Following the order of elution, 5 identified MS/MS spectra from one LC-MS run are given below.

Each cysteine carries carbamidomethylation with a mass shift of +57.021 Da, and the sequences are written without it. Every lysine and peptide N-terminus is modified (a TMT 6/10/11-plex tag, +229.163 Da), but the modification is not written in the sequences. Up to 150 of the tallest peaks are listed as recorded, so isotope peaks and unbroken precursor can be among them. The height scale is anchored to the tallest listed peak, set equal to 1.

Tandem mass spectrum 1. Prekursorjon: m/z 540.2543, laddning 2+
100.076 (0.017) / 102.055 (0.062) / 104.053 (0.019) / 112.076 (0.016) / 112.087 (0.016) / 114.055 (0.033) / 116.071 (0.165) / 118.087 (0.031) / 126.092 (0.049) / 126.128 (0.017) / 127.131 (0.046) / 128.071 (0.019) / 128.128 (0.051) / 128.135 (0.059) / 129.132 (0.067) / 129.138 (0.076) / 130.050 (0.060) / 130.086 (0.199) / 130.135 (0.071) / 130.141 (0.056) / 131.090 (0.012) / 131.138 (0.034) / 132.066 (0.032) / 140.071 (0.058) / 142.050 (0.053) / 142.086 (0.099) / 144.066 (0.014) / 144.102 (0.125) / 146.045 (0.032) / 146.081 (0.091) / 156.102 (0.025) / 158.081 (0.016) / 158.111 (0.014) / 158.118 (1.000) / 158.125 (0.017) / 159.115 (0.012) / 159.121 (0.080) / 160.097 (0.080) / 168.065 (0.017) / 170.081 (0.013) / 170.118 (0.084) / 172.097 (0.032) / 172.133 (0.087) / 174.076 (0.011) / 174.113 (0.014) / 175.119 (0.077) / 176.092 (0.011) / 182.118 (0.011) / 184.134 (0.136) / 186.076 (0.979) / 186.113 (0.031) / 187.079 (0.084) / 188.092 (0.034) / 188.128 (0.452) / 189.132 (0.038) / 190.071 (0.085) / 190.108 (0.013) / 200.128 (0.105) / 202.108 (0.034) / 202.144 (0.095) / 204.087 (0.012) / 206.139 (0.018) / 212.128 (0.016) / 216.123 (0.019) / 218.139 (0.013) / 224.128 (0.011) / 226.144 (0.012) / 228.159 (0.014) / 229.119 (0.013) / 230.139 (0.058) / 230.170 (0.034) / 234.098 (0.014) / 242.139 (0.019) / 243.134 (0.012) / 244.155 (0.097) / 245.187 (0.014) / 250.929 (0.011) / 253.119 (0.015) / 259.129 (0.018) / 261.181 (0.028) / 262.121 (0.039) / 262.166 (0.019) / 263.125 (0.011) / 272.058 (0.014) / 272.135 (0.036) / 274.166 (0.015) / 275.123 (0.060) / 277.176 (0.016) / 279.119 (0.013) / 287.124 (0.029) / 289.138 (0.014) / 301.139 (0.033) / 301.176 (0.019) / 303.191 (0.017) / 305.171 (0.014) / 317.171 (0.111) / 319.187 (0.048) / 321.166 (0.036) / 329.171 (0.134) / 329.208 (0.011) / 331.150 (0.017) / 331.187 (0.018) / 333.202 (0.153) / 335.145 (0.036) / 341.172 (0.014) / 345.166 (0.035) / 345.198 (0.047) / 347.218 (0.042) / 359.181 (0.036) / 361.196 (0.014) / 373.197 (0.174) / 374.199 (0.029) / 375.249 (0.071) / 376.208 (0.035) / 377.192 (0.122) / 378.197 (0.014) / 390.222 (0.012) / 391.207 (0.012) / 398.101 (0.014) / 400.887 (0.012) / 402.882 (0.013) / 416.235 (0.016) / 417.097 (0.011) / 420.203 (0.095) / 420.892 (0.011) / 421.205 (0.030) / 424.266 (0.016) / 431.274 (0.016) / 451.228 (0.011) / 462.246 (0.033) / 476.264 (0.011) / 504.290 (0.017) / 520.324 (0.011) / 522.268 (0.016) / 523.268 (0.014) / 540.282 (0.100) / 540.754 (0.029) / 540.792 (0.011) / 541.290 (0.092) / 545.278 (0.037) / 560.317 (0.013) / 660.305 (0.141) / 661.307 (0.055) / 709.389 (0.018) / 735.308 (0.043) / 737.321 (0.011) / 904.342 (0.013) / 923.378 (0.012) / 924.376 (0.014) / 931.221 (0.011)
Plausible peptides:
  DAEDMNR	probable
Fragment ions:
102.055  imm E
104.053  imm M
112.087  imm R-NH3
126.128  reporter ion
127.131  reporter ion
128.128  reporter ion
128.135  reporter ion
129.132  reporter ion
129.138  reporter ion
130.135  reporter ion
130.141  reporter ion
131.138  reporter ion
175.119  y1
230.170  intact tag
272.135  y2-NH3
345.198  b1
416.235  b2
420.203  y3
421.205  y3 iso1
545.278  b3
660.305  b4
661.307  b4 iso1
735.308  y6

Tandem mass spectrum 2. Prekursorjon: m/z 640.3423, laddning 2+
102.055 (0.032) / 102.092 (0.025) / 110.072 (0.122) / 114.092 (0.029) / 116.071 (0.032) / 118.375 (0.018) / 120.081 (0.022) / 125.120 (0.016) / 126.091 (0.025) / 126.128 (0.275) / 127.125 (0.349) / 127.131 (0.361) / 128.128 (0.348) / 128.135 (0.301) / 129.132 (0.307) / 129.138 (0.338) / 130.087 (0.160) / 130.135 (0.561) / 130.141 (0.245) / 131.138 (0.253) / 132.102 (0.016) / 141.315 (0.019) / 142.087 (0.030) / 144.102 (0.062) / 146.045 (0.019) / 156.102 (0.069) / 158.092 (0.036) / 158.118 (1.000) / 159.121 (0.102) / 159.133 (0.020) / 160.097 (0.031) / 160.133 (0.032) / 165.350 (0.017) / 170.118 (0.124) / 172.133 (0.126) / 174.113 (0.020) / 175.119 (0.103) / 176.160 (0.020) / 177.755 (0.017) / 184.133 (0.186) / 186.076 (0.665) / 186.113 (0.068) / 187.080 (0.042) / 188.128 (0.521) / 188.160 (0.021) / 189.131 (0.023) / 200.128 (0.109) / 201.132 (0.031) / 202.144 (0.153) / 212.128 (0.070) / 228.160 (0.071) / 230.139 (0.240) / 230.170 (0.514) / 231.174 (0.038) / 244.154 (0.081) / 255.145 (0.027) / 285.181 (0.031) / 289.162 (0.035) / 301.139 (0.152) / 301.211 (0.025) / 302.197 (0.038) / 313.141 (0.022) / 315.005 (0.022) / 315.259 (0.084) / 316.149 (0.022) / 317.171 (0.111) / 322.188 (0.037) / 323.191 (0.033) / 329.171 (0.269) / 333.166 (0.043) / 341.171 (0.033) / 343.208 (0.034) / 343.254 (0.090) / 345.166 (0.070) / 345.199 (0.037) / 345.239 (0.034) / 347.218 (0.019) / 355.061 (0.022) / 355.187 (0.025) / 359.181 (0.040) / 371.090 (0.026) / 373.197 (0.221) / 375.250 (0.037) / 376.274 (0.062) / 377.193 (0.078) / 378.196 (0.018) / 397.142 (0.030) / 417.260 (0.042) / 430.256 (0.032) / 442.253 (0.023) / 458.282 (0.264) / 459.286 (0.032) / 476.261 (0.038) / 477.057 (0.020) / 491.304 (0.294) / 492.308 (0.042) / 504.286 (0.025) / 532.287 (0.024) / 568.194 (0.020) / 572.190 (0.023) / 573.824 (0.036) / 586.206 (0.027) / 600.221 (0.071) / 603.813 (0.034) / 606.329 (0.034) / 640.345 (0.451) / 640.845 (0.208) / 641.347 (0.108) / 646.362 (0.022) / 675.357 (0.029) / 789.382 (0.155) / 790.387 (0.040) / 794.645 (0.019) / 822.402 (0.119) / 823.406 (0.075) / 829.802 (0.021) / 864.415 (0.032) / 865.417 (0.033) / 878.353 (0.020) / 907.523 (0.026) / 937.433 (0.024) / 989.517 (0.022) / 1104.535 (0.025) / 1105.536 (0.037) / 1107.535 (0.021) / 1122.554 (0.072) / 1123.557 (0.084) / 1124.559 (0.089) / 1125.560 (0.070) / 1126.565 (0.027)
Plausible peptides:
  LDESDDK	probable
Fragment ions:
102.055  imm E
126.128  reporter ion
127.125  reporter ion
127.131  reporter ion
128.128  reporter ion
128.135  reporter ion
129.132  reporter ion
129.138  reporter ion
130.135  reporter ion
130.141  reporter ion
131.138  reporter ion
230.170  intact tag
231.174  intact tag iso1
315.259  a1
343.254  b1
376.274  y1
458.282  b2
459.286  b2 iso1
491.304  y2
492.308  y2 iso1
606.329  y3
640.345  prec²⁺
640.845  prec²⁺ iso1
641.347  prec²⁺ iso2
675.357  y4-H2O
789.382  b5
790.387  b5 iso1
822.402  y5
823.406  y5 iso1
937.433  y6

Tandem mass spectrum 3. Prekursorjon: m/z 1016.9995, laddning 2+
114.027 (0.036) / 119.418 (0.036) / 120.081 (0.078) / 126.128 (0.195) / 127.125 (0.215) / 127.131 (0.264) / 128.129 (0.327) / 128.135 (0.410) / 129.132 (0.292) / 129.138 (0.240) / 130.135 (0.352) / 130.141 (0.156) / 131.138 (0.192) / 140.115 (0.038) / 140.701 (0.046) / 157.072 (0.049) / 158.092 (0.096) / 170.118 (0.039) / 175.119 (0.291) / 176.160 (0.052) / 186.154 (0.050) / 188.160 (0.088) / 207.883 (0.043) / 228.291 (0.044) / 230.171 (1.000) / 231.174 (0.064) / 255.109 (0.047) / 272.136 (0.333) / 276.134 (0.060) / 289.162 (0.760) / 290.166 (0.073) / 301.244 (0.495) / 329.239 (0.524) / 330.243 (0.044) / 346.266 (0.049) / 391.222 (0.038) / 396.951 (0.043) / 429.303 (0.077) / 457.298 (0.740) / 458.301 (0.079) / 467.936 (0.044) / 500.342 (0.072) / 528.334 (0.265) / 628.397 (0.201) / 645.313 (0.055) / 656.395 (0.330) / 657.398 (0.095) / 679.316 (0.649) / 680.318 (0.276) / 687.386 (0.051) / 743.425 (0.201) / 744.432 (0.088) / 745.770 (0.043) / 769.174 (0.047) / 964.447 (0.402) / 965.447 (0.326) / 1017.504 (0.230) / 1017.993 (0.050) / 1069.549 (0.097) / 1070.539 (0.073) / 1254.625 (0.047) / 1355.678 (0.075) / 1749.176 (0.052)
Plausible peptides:
  VQAQSPNDGLDFQDNR	secure
Fragment ions:
120.081  imm F
126.128  reporter ion
127.125  reporter ion
127.131  reporter ion
128.129  reporter ion
128.135  reporter ion
129.132  reporter ion
129.138  reporter ion
130.135  reporter ion
130.141  reporter ion
131.138  reporter ion
158.092  y1-NH3
175.119  y1
230.171  intact tag
231.174  intact tag iso1
272.136  y2-NH3
276.134  internal FQ
289.162  y2
290.166  y2 iso1
301.244  a1
329.239  b1
330.243  b1 iso1
429.303  a2
457.298  b2
458.301  b2 iso1
500.342  a3
528.334  b3
628.397  a4
656.395  b4
657.398  b4 iso1
679.316  y5
680.318  y5 iso1
743.425  b5
744.432  b5 iso1
964.447  y8
965.447  y8 iso1
1069.549  b8

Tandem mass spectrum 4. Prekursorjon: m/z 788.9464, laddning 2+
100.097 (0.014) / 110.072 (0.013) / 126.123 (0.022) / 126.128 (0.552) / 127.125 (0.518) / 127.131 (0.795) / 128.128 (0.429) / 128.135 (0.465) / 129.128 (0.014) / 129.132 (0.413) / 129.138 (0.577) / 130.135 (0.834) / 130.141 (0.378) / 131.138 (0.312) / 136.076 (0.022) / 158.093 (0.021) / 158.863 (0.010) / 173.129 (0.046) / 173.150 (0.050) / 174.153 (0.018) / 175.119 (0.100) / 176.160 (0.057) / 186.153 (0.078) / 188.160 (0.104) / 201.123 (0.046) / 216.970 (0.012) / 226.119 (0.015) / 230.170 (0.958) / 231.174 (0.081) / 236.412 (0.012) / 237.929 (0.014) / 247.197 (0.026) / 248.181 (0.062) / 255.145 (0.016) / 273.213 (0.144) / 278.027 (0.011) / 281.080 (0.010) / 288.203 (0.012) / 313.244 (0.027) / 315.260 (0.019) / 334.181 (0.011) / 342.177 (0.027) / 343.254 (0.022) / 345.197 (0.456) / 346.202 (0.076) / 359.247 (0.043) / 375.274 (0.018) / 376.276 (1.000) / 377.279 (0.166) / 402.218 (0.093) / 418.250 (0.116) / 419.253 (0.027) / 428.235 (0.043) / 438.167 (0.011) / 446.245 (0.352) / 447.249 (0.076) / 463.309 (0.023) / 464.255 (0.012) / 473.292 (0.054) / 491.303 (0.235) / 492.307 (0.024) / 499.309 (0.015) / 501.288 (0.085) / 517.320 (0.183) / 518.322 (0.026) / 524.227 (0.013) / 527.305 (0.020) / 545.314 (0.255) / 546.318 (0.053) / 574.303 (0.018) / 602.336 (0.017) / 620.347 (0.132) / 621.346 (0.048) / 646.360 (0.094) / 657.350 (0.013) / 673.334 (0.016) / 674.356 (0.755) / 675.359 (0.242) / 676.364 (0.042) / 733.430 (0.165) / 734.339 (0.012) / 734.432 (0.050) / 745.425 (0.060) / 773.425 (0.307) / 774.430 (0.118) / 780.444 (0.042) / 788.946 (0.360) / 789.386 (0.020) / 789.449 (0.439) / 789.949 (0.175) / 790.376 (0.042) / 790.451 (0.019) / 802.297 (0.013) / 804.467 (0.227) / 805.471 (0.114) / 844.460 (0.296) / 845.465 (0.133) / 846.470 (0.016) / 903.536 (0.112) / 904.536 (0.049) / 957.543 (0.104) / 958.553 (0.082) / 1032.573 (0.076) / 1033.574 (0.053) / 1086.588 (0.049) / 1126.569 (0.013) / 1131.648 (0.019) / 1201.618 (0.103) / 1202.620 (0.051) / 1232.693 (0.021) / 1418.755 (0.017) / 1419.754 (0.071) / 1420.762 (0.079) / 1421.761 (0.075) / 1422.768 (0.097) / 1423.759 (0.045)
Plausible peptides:
  DTVEVALEDK	secure
Fragment ions:
126.123  reporter ion
126.128  reporter ion
127.125  reporter ion
127.131  reporter ion
128.128  reporter ion
128.135  reporter ion
129.128  reporter ion
129.132  reporter ion
129.138  reporter ion
130.135  reporter ion
130.141  reporter ion
131.138  reporter ion
173.129  internal TV-CO
201.123  internal TV
230.170  intact tag
231.174  intact tag iso1
345.197  b1
346.202  b1 iso1
359.247  y1-NH3
376.276  y1
377.279  y1 iso1
418.250  a2
419.253  a2 iso1
428.235  b2-H2O
446.245  b2
447.249  b2 iso1
473.292  y2-H2O
491.303  y2
492.307  y2 iso1
517.320  a3
518.322  a3 iso1
527.305  b3-H2O
545.314  b3
546.318  b3 iso1
602.336  y3-H2O
620.347  y3
621.346  y3 iso1
646.360  a4
674.356  b4
675.359  b4 iso1
676.364  b4 iso2
733.430  y4
734.432  y4 iso1
745.425  a5
773.425  b5
774.430  b5 iso1
788.946  prec²⁺
789.449  prec²⁺ iso1
789.949  prec²⁺ iso2
790.451  prec²⁺ iso3
804.467  y5
805.471  y5 iso1
844.460  b6
845.465  b6 iso1
846.470  b6 iso2
903.536  y6
904.536  y6 iso1
957.543  b7
958.553  b7 iso1
1032.573  y7
1033.574  y7 iso1
1086.588  b8
1131.648  y8
1201.618  b9
1202.620  b9 iso1
1232.693  y9

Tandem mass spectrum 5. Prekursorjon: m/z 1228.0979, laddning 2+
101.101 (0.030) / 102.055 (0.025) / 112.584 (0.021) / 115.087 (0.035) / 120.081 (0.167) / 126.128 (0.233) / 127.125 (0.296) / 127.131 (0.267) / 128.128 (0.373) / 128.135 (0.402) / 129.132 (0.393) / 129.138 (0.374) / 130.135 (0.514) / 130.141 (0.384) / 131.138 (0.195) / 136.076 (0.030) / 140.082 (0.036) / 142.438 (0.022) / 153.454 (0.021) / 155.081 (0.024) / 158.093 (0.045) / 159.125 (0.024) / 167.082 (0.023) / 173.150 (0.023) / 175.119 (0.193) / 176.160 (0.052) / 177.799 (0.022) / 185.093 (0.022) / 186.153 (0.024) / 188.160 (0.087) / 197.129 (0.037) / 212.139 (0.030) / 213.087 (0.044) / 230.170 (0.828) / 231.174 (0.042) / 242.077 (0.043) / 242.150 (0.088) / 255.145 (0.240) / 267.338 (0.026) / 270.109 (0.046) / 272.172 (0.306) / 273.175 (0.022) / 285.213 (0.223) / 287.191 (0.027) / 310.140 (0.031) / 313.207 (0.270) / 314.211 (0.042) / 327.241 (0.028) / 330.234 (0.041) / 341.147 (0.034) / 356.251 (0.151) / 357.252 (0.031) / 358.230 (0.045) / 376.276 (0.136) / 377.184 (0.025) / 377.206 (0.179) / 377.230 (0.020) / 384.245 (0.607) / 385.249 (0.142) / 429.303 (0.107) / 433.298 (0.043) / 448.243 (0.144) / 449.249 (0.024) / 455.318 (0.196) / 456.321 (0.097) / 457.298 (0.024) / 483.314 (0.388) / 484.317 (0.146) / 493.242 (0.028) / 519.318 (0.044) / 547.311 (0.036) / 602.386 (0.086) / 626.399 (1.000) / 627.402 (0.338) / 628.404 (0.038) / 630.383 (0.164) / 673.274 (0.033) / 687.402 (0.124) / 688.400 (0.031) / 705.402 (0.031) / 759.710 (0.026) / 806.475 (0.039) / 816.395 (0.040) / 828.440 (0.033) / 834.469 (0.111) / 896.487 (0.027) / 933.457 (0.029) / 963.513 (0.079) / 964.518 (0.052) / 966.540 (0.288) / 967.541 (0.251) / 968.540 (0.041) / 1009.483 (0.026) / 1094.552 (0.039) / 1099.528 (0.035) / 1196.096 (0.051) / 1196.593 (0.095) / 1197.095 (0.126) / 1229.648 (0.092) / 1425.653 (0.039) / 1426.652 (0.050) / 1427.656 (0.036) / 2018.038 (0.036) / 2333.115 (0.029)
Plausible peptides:
  M[Oxidation]AVFGFEMSEDAGPDGALLPR	probable
Fragment ions:
102.055  imm E
120.081  imm F
126.128  reporter ion
127.125  reporter ion
127.131  reporter ion
128.128  reporter ion
128.135  reporter ion
129.132  reporter ion
129.138  reporter ion
130.135  reporter ion
130.141  reporter ion
131.138  reporter ion
158.093  y1-NH3
175.119  y1
230.170  intact tag
231.174  intact tag iso1
242.150  internal GAL
255.145  y2-NH3
270.109  internal GPD
272.172  y2
273.175  y2 iso1
341.147  internal DAGP
377.206  b1
384.245  b2-CH4SO
385.249  b2-CH4SO iso1
448.243  b2
449.249  b2 iso1
483.314  b3-CH4SO
484.317  b3-CH4SO iso1
519.318  a3
547.311  b3
626.399  y6
627.402  y6 iso1
628.404  y6 iso2
630.383  b4-CH4SO
687.402  b5-CH4SO
688.400  b5-CH4SO iso1
834.469  b6-CH4SO
963.513  b7-CH4SO
964.518  b7-CH4SO iso1
966.540  y10
967.541  y10 iso1
968.540  y10 iso2
1094.552  b8-CH4SO
1196.096  prec-CH4SO²⁺
1196.593  prec-CH4SO²⁺ iso1
1197.095  prec-CH4SO²⁺ iso2
1425.653  b11-CH4SO
1426.652  b11-CH4SO iso1
1427.656  b11-CH4SO iso2

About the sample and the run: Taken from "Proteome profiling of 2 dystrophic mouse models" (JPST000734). The sample derives from Mus musculus. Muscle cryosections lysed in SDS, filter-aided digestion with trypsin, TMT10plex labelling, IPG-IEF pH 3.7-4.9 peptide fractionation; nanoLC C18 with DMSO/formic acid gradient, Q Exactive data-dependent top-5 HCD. Sample details: strain: C57BL/6 background; material: tibialis anterior muscle; health: mixed: healthy and Duchenne muscular dystrophy models; time: 80 weeks of age; multiplexed genotypes: wild type, mdx, mdx52 (3 mice each); fraction: IEF fraction 10. Proteolysis: trypsin. Spectra were acquired by HCD fragmentation; the instrument was Q Exactive.